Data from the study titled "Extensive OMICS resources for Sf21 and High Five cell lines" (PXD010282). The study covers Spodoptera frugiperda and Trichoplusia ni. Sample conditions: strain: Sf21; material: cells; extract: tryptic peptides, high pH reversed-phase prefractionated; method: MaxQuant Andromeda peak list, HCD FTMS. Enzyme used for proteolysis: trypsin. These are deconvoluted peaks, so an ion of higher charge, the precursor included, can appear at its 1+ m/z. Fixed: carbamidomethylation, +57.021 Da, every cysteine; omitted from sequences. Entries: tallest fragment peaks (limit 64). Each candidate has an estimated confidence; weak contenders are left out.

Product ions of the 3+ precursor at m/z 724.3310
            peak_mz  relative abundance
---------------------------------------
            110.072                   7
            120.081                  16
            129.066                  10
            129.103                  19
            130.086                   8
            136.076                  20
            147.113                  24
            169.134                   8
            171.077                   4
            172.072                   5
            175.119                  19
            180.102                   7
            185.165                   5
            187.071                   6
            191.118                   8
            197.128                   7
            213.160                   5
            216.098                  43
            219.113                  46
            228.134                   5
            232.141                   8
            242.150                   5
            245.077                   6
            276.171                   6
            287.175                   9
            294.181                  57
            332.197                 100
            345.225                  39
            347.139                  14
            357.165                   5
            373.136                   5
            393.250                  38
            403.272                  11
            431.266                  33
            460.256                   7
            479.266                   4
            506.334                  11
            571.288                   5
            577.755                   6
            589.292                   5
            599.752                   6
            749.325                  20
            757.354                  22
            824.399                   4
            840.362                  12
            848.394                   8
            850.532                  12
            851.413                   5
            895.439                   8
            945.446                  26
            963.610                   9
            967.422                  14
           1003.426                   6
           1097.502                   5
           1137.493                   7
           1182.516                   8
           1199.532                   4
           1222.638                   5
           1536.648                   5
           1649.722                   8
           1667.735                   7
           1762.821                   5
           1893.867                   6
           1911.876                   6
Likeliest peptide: TNMLLQLDGTTPVCEDIGR plus a calcium ion in place of two protons (+37.947 Da), site not determined
Reliability: high, 90%
Not ruled out: nothing close
Precursor neutral mass: 2169.971 Da
Peak annotations: 175.119 -> y1; 216.098 -> b2; 232.141 -> y2; 345.225 -> y3; 347.139 -> b3; 460.256 -> y4; 571.288 -> y5-H2O; 589.292 -> y5; 749.325 -> y6; 848.394 -> y7; 945.446 -> y8; 967.422 -> b8